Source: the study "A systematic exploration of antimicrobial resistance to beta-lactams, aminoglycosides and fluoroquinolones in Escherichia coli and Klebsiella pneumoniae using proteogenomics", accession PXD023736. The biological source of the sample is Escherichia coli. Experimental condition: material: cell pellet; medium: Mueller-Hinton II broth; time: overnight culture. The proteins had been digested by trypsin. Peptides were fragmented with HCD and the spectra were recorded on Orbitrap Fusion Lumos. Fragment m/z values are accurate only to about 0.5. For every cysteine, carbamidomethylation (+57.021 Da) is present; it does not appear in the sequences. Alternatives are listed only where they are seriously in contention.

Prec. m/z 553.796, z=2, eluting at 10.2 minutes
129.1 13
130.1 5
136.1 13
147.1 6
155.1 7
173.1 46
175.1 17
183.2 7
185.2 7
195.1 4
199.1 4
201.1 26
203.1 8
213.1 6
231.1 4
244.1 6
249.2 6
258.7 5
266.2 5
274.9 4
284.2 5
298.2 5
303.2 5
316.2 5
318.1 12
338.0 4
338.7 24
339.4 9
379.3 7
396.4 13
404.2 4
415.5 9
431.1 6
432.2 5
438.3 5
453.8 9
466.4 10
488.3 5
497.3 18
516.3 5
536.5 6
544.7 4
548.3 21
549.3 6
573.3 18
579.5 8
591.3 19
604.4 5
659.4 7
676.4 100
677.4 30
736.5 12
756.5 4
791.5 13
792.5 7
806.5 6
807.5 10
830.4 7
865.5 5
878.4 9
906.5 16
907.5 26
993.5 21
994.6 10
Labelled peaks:
147.1 y1 +K
303.2 y2 +R
466.4 y3 +Y
579.5 y4 +I
676.4 y5 +P
338.7 y5^2
791.5 y6 +D
396.4 y6^2
906.5 y7 +D
453.8 y7^2
993.5 y8 +S
497.3 y8^2
201.1 b2 +LS
316.2 b3 +D
431.1 b4 +D
129.1 y1-H2O
659.4 y5-NH3
183.2 b2-H2O
298.2 b3-H2O
173.1 a2
136.1 Imm-Y
677.4 y5 isotope
792.5 y6 isotope
994.6 y8 isotope
Assignment: LSDDPIYRK (almost certain, 99%)
Modified residues: none
Chemical formula: C49H79N13O16
Calculated monoisotopic mass: 1105.5768 Da
Bonds covered: 8 of 8
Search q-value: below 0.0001
Protein match: C4-dicarboxylate transporter DcuA (dcuA, P0ABN7)
Species: Escherichia coli
Stretches of unproven order: none